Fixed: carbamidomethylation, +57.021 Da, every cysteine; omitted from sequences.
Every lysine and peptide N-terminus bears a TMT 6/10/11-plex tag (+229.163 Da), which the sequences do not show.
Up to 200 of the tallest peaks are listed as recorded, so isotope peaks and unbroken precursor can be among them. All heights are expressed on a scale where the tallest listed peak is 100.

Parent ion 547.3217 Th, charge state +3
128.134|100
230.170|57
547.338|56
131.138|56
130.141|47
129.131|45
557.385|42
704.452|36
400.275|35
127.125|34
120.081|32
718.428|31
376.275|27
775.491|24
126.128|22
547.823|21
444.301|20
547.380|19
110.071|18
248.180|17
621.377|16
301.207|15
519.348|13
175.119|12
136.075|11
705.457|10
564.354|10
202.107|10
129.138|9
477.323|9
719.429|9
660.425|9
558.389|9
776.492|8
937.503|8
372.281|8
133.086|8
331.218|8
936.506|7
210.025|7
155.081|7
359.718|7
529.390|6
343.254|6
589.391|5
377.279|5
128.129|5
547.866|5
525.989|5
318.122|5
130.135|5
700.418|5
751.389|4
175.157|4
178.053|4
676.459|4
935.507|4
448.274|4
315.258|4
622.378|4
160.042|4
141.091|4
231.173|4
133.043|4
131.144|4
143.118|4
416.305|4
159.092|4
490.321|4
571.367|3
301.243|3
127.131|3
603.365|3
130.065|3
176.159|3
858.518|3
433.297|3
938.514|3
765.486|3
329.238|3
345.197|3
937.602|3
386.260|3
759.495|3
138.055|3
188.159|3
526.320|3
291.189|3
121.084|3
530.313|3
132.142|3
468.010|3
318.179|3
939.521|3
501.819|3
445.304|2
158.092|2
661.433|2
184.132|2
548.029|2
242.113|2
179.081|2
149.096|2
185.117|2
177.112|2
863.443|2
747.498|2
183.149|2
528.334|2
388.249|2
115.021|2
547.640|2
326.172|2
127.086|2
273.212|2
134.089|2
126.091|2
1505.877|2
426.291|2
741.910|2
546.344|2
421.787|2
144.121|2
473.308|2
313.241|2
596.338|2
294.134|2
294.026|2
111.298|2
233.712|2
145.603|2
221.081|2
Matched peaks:
- Imm-F, 120.081
- Imm-F+i, 121.084
- reporter, 126.128
- int. PG-CO, 127.086
- reporter, 127.125
- reporter, 127.131
- reporter, 128.129
- reporter, 128.134
- reporter, 129.131
- reporter, 129.138
- reporter, 130.135
- reporter, 130.141
- reporter, 131.138
- reporter, 131.144
- reporter+i, 132.142
- int. PG, 155.081
- tag ion, 230.170
- tag ion+i, 231.173
- int. PGS, 242.113
- b1, 331.218
- y5^2, 359.718
- y1, 376.275
- y1+i, 377.279
- a2, 416.305
- b2-H2O, 426.291
- b2, 444.301
- b2+i, 445.304
- y2, 477.323
- precursor-CH4SO^3, 525.989
- precursor-CH4SO^3+i, 526.320
- a3, 529.390
- y3-H2O, 546.344
- b3, 557.385
- b3+i, 558.389
- y3, 564.354
- y4-H2O, 603.365
- y4, 621.377
- y4+i, 622.378
- a4, 676.459
- y5-H2O, 700.418
- b4, 704.452
- b4+i, 705.457
- y5, 718.428
- y5+i, 719.429
- a5, 747.498
- b5, 775.491
- b5+i, 776.492
- y7, 936.506
- y7+i, 937.503
- y7+2i, 938.514
- y7+3i, 939.521
Proposed sequence: TLIFAM(ox)PGSTK
Confidence in the match: 99%
Explained intensity: 63%
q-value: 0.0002

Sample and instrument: The sample was digested using trypsin.